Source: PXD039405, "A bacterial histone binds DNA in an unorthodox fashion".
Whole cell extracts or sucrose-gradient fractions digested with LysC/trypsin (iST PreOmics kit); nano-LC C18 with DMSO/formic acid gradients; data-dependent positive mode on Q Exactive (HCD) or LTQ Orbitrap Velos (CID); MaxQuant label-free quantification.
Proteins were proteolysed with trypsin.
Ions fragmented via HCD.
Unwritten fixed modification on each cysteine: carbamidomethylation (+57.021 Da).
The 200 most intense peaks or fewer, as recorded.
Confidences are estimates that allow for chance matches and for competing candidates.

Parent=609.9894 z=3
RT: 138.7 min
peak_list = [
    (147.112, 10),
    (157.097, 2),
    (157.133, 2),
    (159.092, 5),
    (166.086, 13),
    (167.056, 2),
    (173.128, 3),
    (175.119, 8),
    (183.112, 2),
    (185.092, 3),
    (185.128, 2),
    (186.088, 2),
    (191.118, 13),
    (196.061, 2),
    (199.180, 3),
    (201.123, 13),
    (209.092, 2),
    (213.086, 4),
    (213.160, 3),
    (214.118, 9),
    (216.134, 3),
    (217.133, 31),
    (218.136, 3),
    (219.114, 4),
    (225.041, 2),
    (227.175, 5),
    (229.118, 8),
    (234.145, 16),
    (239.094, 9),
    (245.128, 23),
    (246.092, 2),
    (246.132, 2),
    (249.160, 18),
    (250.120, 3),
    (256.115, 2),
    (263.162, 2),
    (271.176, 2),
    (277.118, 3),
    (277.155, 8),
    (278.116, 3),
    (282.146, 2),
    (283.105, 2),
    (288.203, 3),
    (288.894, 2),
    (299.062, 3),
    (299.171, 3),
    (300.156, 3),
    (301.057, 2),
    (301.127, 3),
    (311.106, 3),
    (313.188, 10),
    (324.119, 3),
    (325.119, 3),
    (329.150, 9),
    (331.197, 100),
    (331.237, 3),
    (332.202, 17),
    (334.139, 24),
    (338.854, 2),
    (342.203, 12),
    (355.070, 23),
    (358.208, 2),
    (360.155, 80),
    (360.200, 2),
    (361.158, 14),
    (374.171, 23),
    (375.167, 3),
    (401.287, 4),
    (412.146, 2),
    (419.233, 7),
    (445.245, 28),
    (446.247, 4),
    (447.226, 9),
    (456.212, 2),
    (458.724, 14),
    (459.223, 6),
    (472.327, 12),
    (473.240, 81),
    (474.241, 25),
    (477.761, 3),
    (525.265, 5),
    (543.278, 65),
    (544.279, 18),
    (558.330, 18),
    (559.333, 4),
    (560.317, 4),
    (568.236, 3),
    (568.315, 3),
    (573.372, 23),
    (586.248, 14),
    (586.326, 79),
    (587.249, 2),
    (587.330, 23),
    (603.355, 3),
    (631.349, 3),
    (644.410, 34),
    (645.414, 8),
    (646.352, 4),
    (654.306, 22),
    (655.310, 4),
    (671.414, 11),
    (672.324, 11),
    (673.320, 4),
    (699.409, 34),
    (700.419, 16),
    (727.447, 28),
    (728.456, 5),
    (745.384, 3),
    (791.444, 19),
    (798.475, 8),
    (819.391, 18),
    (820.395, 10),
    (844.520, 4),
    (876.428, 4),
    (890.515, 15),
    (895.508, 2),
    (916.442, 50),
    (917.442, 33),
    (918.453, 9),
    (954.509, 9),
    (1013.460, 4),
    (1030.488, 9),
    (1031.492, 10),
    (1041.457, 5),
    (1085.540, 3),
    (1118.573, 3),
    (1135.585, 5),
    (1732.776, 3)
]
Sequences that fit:
1) PFDLIIVNPFEPDPSK	confident, 99%
Formula: C87H130N18O25
Theoretical neutral mass: 1826.9455 Da
Bonds covered: 13 of 15
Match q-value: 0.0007
Measured neutral mass: 1826.946 Da
Order not shown by the fragments: P1-F2, P12-D13
Explained peaks: 147.11 y1, 157.10 y3-H2O(2+), 185.09 PS internal, 199.18 LI-CO internal, 201.12 DL-CO internal, 213.09 PD internal, 213.16 IV internal, 214.12 VN internal, 216.13 y2-H2O, 217.13 a2, 218.14 a2 M+1, 227.18 LI internal, 229.12 DL internal, 234.15 y2, 245.13 b2, 246.13 b2 M+1, 277.12 FE internal, 313.19 y3-H2O, 331.20 y3, 332.20 y3 M+1, 342.20 DLI internal, 360.16 b3, 361.16 b3 M+1, 374.17 PFE internal, 445.25 a4, 446.25 a4 M+1, 458.72 y8(2+), 459.22 y8(2+) M+1, 473.24 b4, 474.24 b4 M+1, 525.27 y5-H2O, 543.28 y5, 544.28 y5 M+1, 558.33 a5, 559.33 a5 M+1, 568.32 b5-H2O, 586.25 PFEPD internal, 586.33 b5, 587.25 PFEPD internal M+1, 587.33 b5 M+1, 654.31 y6-H2O, 655.31 y6-H2O M+1, 671.41 a6, 672.32 y6, 699.41 b6, 700.42 b6 M+1, 798.48 b7, 819.39 y7, 820.40 y7 M+1, 916.44 y8, 917.44 y8 M+1, 918.45 y8 M+2, 1013.46 y9-NH3, 1030.49 y9, 1031.49 y9 M+1